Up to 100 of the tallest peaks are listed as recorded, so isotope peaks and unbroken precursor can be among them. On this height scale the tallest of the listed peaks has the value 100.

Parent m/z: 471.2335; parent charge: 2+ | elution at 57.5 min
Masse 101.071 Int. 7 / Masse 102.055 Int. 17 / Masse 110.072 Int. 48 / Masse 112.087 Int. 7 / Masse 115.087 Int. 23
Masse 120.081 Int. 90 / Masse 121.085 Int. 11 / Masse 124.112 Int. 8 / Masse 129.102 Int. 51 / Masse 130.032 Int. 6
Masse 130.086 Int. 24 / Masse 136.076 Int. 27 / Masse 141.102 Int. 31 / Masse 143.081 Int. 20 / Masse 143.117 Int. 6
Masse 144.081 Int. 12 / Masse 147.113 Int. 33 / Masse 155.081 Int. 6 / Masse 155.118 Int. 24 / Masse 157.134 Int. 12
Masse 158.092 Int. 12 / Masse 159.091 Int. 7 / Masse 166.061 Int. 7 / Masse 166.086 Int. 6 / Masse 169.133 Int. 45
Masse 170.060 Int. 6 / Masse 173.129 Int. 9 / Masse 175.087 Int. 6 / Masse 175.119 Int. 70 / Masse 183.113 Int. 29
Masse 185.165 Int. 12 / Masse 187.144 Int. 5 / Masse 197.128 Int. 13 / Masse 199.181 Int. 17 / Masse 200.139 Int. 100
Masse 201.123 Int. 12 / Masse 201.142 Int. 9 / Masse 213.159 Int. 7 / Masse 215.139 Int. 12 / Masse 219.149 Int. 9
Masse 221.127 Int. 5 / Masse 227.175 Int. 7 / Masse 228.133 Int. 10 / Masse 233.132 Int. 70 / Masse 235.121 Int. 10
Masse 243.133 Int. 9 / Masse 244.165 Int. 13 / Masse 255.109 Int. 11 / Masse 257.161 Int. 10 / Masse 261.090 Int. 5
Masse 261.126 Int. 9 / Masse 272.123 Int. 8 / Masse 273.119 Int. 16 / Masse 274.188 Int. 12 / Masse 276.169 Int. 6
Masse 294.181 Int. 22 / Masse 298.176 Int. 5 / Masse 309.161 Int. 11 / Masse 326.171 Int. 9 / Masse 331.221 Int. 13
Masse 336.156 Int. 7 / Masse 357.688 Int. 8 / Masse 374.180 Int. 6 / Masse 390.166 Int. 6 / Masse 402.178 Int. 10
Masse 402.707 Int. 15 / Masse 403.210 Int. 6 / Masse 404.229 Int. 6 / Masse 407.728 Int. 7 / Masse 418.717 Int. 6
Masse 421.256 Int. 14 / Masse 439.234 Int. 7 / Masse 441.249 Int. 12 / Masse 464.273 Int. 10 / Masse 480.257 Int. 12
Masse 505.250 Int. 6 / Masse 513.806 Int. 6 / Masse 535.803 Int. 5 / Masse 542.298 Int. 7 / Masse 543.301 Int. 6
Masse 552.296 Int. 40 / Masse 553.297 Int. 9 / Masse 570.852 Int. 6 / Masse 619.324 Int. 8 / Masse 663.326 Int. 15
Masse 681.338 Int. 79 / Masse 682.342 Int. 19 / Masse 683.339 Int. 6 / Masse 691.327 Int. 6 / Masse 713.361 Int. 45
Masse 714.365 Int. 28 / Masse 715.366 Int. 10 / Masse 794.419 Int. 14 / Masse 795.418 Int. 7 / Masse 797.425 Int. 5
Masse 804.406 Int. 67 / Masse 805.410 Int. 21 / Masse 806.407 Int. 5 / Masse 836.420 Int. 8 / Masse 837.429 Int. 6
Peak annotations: E immonium 102.055, R-NH3 immonium 112.087, F immonium 120.081, F immonium isotope 121.085, y1-NH3 158.092, y1 175.119, b2-CH4SO 197.128, a2 233.132, y2-NH3 257.161, b2 261.126, y2 274.188, b3-CH4SO 326.171, b3 390.166, y3-NH3 404.229, y3 421.256, precursor-CH4SO++ 439.234, y4 552.296, y4 isotope 553.297, y5-H2O 663.326, y5 681.338, y5 isotope 682.342, y5 2nd isotope 683.339, y6 794.419, y6 isotope 795.418
Assignment: M(ox)IEMFVR 0.99
Formula: C41H68N10O11S2
Mass error: +1.5 ppm
Backbone bonds with an ion: 6 of 6
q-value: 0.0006
Protein: BRISC and BRCA1-A complex member 1 (BABAM1, Q9NWV8)
Observed mass: 940.452 Da
Order not fixed by the main ion series: none

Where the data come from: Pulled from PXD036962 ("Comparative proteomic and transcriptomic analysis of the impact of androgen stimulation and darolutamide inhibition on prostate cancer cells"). Sample species: Homo sapiens. Sample conditions: strain: VCaP; material: prostate cancer cell line. Proteolytic enzyme: trypsin. Instrument and fragmentation method: Q Exactive Plus, HCD.